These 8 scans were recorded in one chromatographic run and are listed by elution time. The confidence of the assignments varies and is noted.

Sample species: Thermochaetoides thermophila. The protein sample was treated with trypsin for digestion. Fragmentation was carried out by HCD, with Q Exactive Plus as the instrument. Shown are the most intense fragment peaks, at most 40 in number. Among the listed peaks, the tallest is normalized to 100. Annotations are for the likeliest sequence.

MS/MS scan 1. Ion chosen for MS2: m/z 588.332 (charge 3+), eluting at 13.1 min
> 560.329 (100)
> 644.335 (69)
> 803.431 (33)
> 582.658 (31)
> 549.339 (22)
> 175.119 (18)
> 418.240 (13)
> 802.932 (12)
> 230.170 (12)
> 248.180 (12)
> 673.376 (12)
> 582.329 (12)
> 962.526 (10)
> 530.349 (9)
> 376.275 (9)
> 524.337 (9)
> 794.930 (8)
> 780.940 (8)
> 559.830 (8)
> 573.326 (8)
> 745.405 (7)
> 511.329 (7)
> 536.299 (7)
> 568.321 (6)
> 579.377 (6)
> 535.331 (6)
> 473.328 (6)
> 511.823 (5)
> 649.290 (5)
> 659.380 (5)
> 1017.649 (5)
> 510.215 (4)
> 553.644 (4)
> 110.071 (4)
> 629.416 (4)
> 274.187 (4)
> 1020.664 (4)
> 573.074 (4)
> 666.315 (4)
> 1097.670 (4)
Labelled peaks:
175.119 → y1
230.170 → whole tag
274.187 → y2
418.240 → y4
549.339 → b7++
582.329 → prec-H2O+++
582.658 → prec-NH3+++
649.290 → y6-NH3
666.315 → y6
673.376 → b9++
745.405 → b11++
794.930 → b12++
1097.670 → b7
Sequence: (tmt)-K(tmt)GPALGDPESGVR + a sodium ion in place of a proton (+21.982 Da) (site open)
Estimated confidence: doubtful

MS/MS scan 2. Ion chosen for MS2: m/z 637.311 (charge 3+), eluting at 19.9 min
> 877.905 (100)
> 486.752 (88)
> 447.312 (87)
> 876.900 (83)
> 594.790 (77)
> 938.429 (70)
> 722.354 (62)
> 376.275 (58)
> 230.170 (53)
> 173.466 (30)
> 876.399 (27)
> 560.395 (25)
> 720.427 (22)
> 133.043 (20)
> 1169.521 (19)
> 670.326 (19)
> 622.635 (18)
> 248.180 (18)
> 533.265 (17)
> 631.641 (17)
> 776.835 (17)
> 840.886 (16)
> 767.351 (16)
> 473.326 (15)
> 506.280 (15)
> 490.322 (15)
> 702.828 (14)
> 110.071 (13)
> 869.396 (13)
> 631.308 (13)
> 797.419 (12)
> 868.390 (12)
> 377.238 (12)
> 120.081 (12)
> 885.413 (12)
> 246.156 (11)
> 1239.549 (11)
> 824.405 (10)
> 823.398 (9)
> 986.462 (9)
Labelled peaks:
120.081 → imm F
133.043 → imm C(cam)
230.170 → whole tag
376.275 → y1
377.238 → b1
447.312 → y2
486.752 → y6++
506.280 → b2
560.395 → y3
594.790 → y8++
631.308 → prec-H2O+++
631.641 → prec-NH3+++
702.828 → y10++
720.427 → y4
722.354 → b4
767.351 → y11++
823.398 → b5
938.429 → b6
Sequence: (tmt)-FETDTDTEC(cam)IAK(tmt) and a sodium ion in place of a proton (+21.982 Da), position not fixed by the fragments
Estimated confidence: fairly confident

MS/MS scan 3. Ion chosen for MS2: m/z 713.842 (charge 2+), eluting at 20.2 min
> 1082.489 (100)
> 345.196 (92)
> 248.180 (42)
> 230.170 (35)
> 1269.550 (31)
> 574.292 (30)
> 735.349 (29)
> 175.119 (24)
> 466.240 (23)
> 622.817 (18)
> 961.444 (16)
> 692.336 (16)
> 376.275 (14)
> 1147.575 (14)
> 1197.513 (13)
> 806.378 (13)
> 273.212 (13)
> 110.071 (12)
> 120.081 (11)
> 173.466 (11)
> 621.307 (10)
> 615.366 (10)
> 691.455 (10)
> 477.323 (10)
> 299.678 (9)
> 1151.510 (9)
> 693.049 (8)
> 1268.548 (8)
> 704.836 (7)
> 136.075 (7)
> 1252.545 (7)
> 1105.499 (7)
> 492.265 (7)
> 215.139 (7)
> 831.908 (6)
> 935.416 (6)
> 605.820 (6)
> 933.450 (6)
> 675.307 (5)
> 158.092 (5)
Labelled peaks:
120.081 → imm F
158.092 → y1-NH3
175.119 → y1
230.170 → whole tag
345.196 → b1
466.240 → y4
492.265 → b2
621.307 → b3
675.307 → y6-NH3
692.336 → y6
704.836 → prec-H2O++
735.349 → b4
806.378 → y7
933.450 → a6
935.416 → y8
961.444 → b6
1082.489 → y9
1105.499 → b8
Sequence: (tmt)-N(deam)FENPESGFR
Estimated confidence: confident

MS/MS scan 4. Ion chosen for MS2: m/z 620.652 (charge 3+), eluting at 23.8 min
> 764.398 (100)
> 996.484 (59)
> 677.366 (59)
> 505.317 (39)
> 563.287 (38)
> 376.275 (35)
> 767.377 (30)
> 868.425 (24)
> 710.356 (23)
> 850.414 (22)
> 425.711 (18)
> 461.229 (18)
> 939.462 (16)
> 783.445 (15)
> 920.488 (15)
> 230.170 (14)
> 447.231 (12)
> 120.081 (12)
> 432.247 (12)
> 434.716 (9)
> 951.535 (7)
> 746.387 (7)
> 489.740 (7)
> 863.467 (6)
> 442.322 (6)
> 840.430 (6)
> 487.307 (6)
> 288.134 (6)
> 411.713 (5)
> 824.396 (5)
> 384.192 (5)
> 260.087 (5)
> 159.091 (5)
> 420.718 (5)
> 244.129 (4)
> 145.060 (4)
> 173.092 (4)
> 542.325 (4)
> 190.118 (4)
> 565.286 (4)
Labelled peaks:
120.081 → imm F
145.060 → internal SG
173.092 → internal TA
230.170 → whole tag
244.129 → internal GVS
260.087 → internal SGD
376.275 → y1
432.247 → b2
487.307 → y2-H2O
505.317 → y2
563.287 → b3
677.366 → y4
710.356 → b4
746.387 → y5-H2O
764.398 → y5
767.377 → b5
840.430 → a6
850.414 → b6-H2O
863.467 → y6
868.425 → b6
920.488 → y7
939.462 → b7
996.484 → b8
Sequence: (tmt)-AMMFGTAGVSGDEK(tmt) with an M+1 precursor
Estimated confidence: confident

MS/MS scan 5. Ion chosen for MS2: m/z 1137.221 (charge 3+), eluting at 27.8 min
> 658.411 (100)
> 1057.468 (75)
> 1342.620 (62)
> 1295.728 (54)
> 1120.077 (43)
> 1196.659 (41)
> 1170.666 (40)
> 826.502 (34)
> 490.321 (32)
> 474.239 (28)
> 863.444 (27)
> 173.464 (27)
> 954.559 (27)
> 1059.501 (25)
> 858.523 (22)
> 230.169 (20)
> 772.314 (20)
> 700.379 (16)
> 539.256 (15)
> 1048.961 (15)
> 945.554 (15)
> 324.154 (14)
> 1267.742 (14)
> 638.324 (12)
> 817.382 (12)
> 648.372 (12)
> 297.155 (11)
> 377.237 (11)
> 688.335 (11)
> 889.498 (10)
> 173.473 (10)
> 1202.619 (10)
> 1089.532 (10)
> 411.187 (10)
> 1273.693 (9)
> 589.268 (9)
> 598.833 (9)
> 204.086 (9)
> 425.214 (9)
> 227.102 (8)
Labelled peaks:
227.102 → internal PE
230.169 → whole tag
297.155 → internal PAQ
324.154 → internal PPE
377.237 → b1
411.187 → internal PPES
425.214 → internal PAQQ
474.239 → y4
490.321 → b2
539.256 → internal PAQQN
589.268 → y5
638.324 → internal PAQQNV
658.411 → b4
688.335 → y6
817.382 → y7
826.502 → b6
954.559 → b7
1048.961 → y19-NH3++
1057.468 → y19++
1059.501 → y9
1196.659 → b9
1295.728 → b10
1342.620 → y12
Sequence: (tmt)-FLPAPAQQNVPPESMTEPADLEEVDNANR with an M+1 precursor
Estimated confidence: fairly confident

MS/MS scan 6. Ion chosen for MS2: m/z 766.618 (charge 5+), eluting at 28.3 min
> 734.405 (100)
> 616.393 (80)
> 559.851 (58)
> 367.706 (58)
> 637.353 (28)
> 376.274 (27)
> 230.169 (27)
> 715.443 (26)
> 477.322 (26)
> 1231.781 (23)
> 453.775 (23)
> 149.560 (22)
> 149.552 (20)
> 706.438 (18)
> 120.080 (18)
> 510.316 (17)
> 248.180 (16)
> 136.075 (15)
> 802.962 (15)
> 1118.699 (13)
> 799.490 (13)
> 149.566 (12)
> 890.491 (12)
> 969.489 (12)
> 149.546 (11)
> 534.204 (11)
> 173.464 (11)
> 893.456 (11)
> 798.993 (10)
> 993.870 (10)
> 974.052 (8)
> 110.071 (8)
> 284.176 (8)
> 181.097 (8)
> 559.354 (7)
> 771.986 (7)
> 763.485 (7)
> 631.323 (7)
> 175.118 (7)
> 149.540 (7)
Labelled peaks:
120.080 → imm F
136.075 → imm Y
230.169 → whole tag
367.706 → y4++
376.274 → y1
453.775 → b4++
477.322 → y2
510.316 → b5++
559.851 → b6++
616.393 → b7++
637.353 → y3
706.438 → b9-H2O++
715.443 → b9++
734.405 → y4
771.986 → b10++
1118.699 → b6
1231.781 → b7
Sequence: (tmt)-FK(tmt)GDIVIPTLYDDDGN(deam)K(tmt)IDTSVPC(cam)TK(tmt)
Estimated confidence: leaning
Close rivals: (tmt)-FK(tmt)GDIVIPTLYDDDGNK(tmt)IDTSVPC(cam)TK(tmt) with an M+1 precursor - doubtful
The extra dalton could be deamidation or an isotope peak.

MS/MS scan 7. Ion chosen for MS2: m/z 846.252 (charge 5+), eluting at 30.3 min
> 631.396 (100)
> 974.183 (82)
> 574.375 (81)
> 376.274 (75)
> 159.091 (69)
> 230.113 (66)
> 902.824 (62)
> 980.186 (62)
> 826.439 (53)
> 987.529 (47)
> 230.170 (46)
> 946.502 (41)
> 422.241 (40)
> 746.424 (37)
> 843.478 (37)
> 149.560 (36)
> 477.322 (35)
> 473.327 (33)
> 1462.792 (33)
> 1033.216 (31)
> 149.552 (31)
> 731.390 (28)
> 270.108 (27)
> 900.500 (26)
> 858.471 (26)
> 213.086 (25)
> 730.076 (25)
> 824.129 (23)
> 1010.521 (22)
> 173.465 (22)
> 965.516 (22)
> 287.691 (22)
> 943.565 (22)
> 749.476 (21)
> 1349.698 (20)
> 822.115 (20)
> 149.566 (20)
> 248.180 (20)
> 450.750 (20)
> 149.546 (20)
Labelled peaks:
159.091 → imm W
213.086 → internal PD
230.170 → whole tag
270.108 → internal GPD
287.691 → y3++
376.274 → y1
422.241 → y6++
450.750 → y7++
477.322 → y2
574.375 → y3
631.396 → y4
730.076 → b13+++
746.424 → y5
822.115 → b15+++
843.478 → y6
858.471 → b11++
900.500 → y7
902.824 → b17+++
946.502 → b18+++
980.186 → b19+++
987.529 → y8
Sequence: (tmt)-IIYVAHDDSK(tmt)DK(tmt)DFELEMTWISGPDGPTK(tmt) with an M+3 precursor
Estimated confidence: confident

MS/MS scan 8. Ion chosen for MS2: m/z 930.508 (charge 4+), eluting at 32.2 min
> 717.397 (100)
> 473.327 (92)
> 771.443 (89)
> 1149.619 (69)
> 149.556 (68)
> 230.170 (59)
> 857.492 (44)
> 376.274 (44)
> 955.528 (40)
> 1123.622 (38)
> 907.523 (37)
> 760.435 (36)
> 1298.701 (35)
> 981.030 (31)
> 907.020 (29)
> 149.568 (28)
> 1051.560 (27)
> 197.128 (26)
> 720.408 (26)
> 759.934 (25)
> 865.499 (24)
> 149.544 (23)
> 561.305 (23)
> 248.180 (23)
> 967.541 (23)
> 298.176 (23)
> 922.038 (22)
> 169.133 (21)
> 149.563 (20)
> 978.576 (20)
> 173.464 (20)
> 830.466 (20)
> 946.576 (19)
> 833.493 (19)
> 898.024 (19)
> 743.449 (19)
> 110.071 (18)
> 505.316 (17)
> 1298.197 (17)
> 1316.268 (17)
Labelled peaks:
230.170 → whole tag
298.176 → internal LPS
376.274 → y1
473.327 → y2
561.305 → b3
743.449 → a5
771.443 → b5
898.024 → y13-H2O++
907.020 → y13++
907.523 → y13++ M+1
955.528 → b7
1051.560 → y15++
1123.622 → b9
1149.619 → y17++
1298.197 → y20++
1298.701 → y20++ M+1
Sequence: (tmt)-TETPLPSPAPVTPVC(cam)EPFRPPLPWYSVPK(tmt) with an M+1 precursor
Estimated confidence: fairly confident